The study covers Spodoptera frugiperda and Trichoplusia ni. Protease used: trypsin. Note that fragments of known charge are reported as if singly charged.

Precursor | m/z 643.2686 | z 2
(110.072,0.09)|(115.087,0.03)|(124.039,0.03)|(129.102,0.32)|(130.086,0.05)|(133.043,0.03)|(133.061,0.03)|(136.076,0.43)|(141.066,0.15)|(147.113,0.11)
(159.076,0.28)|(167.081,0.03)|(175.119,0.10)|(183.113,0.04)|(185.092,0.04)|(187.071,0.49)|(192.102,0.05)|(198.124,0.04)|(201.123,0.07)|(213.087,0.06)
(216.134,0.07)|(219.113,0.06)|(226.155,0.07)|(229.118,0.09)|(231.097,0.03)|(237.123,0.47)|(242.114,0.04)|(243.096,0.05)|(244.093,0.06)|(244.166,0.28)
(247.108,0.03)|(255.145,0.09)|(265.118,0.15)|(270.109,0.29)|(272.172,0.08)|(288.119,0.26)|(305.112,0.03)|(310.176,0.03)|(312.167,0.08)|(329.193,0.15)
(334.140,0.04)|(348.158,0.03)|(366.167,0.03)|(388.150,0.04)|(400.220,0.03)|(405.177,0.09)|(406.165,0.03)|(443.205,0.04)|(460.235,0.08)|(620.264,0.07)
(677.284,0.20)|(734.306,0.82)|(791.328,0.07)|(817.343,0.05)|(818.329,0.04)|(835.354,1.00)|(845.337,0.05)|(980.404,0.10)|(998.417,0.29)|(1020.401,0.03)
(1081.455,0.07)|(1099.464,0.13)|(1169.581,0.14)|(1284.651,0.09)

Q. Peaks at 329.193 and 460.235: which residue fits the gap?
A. Observed difference: 131.042. Matching residue: methionine (M). Residue mass: 131.040.

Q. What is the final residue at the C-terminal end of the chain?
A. Arginine, R.

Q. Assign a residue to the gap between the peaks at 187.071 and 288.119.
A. The spacing of 101.048 matches threonine (T), whose residue mass is 101.048.

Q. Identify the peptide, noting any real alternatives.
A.
* GETYTGGC[Carbamidomethyl]MGPR, probability 0.99

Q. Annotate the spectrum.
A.
m/z 175.119: y1
m/z 272.172: y2
m/z 329.193: y3
m/z 460.235: y4
m/z 620.264: y5
m/z 677.284: y6
m/z 734.306: y7
m/z 835.354: y8
m/z 998.417: y9
m/z 1099.464: y10
m/z 187.071: b2
m/z 288.119: b3
m/z 255.145: y2-NH3
m/z 312.167: y3-NH3
m/z 443.205: y4-NH3
m/z 817.343: y8-H2O
m/z 818.329: y8-NH3
m/z 980.404: y9-H2O
m/z 1081.455: y10-H2O
m/z 270.109: b3-H2O
m/z 159.076: a2
m/z 213.087: int ET-H2O
m/z 231.097: int ET
m/z 237.123: int TY-CO
m/z 247.108: int TY-H2O
m/z 265.118: int TY
m/z 366.167: int TYT
m/z 133.043: Imm-C(cam)
m/z 136.076: Imm-Y

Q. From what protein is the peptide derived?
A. Transmembrane protein 50A (LOC118265118, A0A9R0CYG1, Spodoptera frugiperda), residues 79 to 90; the same sequence is also encoded elsewhere (other genes: 2).

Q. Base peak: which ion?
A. The ion observed at m/z 835.354 is y8. It represents the last 8 residues (TGGCMGPR), charge 1+.